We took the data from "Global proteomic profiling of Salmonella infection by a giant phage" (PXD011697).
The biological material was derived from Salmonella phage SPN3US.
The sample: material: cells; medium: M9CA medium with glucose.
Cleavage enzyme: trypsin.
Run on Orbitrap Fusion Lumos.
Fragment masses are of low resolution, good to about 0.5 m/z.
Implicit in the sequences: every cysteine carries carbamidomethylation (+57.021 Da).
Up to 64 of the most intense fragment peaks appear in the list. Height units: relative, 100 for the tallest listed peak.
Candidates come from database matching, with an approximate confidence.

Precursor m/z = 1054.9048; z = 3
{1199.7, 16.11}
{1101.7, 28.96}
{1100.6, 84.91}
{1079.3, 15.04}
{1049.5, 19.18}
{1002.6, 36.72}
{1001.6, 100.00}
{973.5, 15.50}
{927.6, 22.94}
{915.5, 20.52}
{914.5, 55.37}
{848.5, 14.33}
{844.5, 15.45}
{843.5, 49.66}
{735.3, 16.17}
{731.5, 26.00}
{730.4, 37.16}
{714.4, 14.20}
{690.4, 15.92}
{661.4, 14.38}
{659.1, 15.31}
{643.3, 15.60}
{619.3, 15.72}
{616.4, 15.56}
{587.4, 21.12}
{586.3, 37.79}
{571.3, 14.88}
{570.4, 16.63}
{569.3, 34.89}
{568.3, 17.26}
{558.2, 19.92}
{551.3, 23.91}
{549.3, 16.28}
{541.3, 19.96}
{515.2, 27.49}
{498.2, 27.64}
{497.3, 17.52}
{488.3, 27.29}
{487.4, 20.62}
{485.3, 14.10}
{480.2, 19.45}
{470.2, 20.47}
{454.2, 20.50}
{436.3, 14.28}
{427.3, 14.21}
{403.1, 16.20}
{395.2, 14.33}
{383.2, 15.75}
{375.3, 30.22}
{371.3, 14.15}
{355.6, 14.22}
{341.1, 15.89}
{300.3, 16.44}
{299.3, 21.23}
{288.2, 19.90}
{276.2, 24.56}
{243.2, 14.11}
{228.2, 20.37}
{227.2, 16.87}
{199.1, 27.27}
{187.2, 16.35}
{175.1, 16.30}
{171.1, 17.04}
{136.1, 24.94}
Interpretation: TADNLAPIAIHSSTLEIESVVSAINQLVTR - 0.90
Modified residues: none
Elemental formula: C137H232N38O47
Theoretical neutral mass: 3161.6932 Da
Share of listed intensity explained: 51%
Bonds covered: 14 of 29
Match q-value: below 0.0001
Order taken from the database: T1-D3, N4-L5, P7-S19
Fragment annotation:
{1199.7, 16.11} y11
{1101.7, 28.96} y10 isotope
{1100.6, 84.91} y10
{1079.3, 15.04} none
{1049.5, 19.18} none
{1002.6, 36.72} y9 isotope
{1001.6, 100.00} y9
{973.5, 15.50} b19-H2O^2+
{927.6, 22.94} none
{915.5, 20.52} y8 isotope
{914.5, 55.37} y8
{848.5, 14.33} none
{844.5, 15.45} y7 isotope
{843.5, 49.66} y7
{735.3, 16.17} none
{731.5, 26.00} none
{730.4, 37.16} y6
{714.4, 14.20} none
{690.4, 15.92} none
{661.4, 14.38} none
{659.1, 15.31} none
{643.3, 15.60} none
{619.3, 15.72} none
{616.4, 15.56} y5
{587.4, 21.12} none
{586.3, 37.79} b6
{571.3, 14.88} none
{570.4, 16.63} b6-NH3 isotope
{569.3, 34.89} b6-NH3
{568.3, 17.26} b6-H2O
{558.2, 19.92} none
{551.3, 23.91} none
{549.3, 16.28} none
{541.3, 19.96} none
{515.2, 27.49} b5
{498.2, 27.64} b5-NH3
{497.3, 17.52} none
{488.3, 27.29} y4
{487.4, 20.62} none
{485.3, 14.10} none
{480.2, 19.45} none
{470.2, 20.47} none
{454.2, 20.50} none
{436.3, 14.28} none
{427.3, 14.21} none
{403.1, 16.20} none
{395.2, 14.33} none
{383.2, 15.75} none
{375.3, 30.22} y3
{371.3, 14.15} none
{355.6, 14.22} none
{341.1, 15.89} none
{300.3, 16.44} none
{299.3, 21.23} none
{288.2, 19.90} b3
{276.2, 24.56} y2
{243.2, 14.11} none
{228.2, 20.37} none
{227.2, 16.87} none
{199.1, 27.27} none
{187.2, 16.35} none
{175.1, 16.30} y1
{171.1, 17.04} none
{136.1, 24.94} none